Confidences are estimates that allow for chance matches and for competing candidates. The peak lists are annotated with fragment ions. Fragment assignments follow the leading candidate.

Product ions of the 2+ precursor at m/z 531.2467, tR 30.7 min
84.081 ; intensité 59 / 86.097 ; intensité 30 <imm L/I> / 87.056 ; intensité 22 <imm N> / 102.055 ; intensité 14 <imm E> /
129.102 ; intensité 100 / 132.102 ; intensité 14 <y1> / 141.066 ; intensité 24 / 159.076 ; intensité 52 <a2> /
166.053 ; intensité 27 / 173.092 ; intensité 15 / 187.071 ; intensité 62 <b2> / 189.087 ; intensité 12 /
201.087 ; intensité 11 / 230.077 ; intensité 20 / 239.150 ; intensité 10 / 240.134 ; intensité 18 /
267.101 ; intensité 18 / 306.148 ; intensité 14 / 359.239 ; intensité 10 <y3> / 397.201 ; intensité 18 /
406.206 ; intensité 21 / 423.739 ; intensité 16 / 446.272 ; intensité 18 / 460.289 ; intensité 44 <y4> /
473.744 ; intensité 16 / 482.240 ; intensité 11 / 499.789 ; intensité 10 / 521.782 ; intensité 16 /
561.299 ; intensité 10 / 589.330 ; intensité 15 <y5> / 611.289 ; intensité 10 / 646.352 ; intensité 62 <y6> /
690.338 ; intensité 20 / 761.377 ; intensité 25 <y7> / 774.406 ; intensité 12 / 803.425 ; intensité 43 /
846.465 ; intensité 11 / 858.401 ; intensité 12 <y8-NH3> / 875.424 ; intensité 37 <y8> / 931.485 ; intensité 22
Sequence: GENDGETRAL
Confidence in the match: 99%
Molecular formula: C41H68N14O19; Calculated mass: 1060.4785 Da; Bonds covered: 7 of 9; Protein: E3 ubiquitin-protein ligase HERC2 (HERC2, O95714); Taxon: Homo sapiens; Observed mass: 1060.479 Da; Residues whose order the peaks leave open: G1-E2, R8-A9

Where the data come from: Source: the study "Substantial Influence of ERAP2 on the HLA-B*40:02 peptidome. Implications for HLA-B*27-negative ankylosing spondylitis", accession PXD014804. The analysed material came from Homo sapiens. Sample conditions: strain: HMy2.C1R transfected with HLA-B*40:02; material: B lymphoblastoid cells; extract: HLA class I-bound peptides (W6/32 immunoaffinity, acid elution). The spectra come from peptides that were not subjected to protease digestion. Fragmentation was carried out by HCD, with Q Exactive as the instrument.